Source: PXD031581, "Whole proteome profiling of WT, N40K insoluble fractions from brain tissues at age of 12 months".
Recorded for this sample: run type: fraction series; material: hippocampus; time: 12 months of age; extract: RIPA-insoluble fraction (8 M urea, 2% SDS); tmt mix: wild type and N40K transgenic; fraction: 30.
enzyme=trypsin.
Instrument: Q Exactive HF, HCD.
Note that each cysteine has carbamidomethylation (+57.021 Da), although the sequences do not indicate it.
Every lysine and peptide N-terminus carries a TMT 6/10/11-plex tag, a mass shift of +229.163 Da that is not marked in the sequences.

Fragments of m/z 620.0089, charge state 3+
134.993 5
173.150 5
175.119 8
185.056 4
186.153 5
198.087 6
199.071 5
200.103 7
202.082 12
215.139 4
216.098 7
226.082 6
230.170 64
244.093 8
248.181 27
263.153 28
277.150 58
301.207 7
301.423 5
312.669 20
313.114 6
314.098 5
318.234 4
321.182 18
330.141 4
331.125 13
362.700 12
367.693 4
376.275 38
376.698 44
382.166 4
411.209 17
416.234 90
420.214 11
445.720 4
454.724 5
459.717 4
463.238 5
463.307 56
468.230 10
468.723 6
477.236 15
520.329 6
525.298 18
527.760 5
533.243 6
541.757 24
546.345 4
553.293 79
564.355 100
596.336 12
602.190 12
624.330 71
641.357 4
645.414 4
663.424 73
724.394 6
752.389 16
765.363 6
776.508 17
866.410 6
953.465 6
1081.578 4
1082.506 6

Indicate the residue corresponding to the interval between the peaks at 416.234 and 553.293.
Subtraction gives 137.059, which matches the residue mass of histidine (H) (137.059).

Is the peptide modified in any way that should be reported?
No modifications to list.

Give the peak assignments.
376.275 y1+, 463.307 y2+, 564.355 y3+, 663.424 y4+, 776.508 y5+, 301.207 b1+, 416.234 b2+, 553.293 b3+, 277.150 b3++, 624.330 b4+, 312.669 b4++, 752.389 b5+, 376.698 b5++, 420.214 b6++, 953.465 b7+, 477.236 b7++, 1082.506 b8+, 541.757 b8++, 546.345 y3-H2O+, 645.414 y4-H2O+, 367.693 b5-H2O++, 411.209 b6-H2O++, 468.230 b7-H2O++, 468.723 b7-NH3++, 533.243 b8-NH3++, 525.298 a3+, 596.336 a4+, 724.394 a5+, 198.087 QS-H2O internal, 200.103 AQ internal, 202.082 SN internal, 216.098 QS internal, 226.082 NE-H2O internal, 244.093 NE internal, 313.114 SNE-H2O internal, 330.141 QSN internal, 331.125 SNE internal, 230.170 tag ion

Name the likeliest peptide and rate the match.
ADHAQSNEIVTSK
Conf.: 99%